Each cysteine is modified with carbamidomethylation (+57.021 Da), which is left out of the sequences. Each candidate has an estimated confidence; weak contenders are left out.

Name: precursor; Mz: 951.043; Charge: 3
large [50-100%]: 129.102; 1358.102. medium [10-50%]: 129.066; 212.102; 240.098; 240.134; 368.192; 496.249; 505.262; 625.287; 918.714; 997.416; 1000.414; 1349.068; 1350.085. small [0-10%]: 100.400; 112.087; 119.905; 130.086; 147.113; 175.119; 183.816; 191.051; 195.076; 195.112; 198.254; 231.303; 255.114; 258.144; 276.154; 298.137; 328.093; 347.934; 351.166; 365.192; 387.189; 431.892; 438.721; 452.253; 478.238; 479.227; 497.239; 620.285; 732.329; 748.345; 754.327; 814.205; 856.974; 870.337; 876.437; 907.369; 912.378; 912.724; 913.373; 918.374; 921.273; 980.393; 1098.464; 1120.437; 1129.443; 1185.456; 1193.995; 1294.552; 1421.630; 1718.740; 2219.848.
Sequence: S[+79.9663]QKQEEENPAEET[+79.9663]GEEKQDTQEK
Est. probability: 90%
Also possible: none
PTMs: phosphorylation on S1 and phosphorylation on T13 | Calculated mass: 2850.1118 Da | Matched intensity: 28% | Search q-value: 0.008 | Protein match: Alpha-endosulfine (ENSA, O43768) | Position in protein: 2-24 | Taxon: Homo sapiens | Observed mass: 2850.107 Da | Residues whose order the peaks leave open: S1-E16, T20-Q21
Identified fragments: {"147.113": "y1", "276.154": "y2", "505.262": "y4", "620.285": "y5", "748.345": "y6", "876.437": "y7", "438.721": "y7 2+", "129.102": "y1-H2O", "130.086": "y1-NH3", "258.144": "y2-H2O", "387.189": "y3-NH3", "918.374": "precursor-H3PO4 3+"}

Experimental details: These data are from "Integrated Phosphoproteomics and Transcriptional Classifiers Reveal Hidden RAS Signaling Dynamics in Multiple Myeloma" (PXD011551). Taxonomy: Homo sapiens. Experimental condition: health: multiple myeloma; strain: AMO-1; extract: phosphopeptide enrichment (Fe3+-IMAC). Cleaved with trypsin. Measured on Q Exactive Plus (HCD).